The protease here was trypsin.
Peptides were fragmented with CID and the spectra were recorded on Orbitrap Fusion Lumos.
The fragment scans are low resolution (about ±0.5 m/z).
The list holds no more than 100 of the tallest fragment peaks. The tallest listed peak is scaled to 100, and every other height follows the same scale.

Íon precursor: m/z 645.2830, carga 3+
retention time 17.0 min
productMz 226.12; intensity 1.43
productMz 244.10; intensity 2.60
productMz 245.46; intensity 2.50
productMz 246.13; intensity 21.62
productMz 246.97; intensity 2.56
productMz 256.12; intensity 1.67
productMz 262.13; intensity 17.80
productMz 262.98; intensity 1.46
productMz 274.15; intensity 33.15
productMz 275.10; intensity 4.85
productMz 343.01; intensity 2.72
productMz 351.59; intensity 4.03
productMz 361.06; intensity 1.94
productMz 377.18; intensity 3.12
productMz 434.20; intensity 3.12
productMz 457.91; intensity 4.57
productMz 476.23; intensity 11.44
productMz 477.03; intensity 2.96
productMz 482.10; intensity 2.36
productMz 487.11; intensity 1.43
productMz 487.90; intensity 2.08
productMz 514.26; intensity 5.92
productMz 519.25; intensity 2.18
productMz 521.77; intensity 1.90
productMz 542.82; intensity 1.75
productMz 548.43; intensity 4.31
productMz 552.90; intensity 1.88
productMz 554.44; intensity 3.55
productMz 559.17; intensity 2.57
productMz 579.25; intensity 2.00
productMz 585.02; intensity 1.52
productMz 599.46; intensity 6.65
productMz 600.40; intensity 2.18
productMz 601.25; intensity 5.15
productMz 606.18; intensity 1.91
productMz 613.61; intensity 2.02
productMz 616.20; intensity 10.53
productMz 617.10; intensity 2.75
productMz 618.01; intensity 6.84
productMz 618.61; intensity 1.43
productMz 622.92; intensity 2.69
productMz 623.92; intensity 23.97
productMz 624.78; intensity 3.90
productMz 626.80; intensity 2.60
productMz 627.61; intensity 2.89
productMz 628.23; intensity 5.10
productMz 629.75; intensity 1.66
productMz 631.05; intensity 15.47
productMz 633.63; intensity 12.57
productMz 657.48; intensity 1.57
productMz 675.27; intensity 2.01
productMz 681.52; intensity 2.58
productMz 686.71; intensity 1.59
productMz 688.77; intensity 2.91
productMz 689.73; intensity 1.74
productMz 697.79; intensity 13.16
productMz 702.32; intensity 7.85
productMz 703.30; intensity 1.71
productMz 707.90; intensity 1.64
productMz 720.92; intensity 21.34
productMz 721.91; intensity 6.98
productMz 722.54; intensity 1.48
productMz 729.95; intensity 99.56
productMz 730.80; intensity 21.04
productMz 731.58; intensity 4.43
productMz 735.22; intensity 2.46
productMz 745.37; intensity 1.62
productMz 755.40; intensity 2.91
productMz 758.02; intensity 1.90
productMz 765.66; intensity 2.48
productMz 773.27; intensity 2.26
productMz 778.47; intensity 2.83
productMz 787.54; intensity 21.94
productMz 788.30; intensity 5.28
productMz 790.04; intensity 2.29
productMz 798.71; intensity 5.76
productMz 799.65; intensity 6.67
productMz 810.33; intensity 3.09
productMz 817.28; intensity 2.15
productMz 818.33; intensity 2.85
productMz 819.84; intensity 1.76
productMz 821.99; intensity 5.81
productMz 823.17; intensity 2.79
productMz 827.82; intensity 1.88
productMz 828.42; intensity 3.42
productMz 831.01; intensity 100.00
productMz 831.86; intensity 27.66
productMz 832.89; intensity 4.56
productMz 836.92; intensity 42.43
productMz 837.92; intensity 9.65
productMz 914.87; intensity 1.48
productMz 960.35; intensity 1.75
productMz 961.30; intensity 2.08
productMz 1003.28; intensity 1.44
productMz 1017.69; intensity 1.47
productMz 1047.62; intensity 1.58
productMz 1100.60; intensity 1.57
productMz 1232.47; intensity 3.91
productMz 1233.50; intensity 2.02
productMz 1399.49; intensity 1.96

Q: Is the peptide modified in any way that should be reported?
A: Yes: oxidation on M8.

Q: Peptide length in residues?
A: A total of 17 residues.

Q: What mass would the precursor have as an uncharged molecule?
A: Neutral mass: 1932.827 Da; formula: (m/z − 1.00728) × 3.

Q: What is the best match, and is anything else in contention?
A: SWSDPTPM(+15.99)KADTSHDSR
ID confidence: near certain

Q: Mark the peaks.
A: y2 (262.13); y3 (377.18); y4 (514.26); y5 (601.25); y6 (702.32); y7 (817.28); y11 2+ (631.05); y12 2+ (681.52); y13 2+ (729.95); y14 2+ (787.54); y15 2+ (831.01); b2 (274.15); b4 (476.23); b10 2+ (559.17); b11 (1232.47); b15 2+ (836.92); y13-H2O 2+ (720.92); a2 (246.13); b4 13C (477.03); y6 13C (703.30); b11 13C (1233.50)

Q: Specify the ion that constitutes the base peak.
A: Peak m/z 831.01 -> y15 2+: the last 15 residues (SDPTPMKADTSHDSR), charge 2+.

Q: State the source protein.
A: NMDA receptor synaptonuclear signaling and neuronal migration factor (NSMF, Q6X4W1), residues 290 to 306.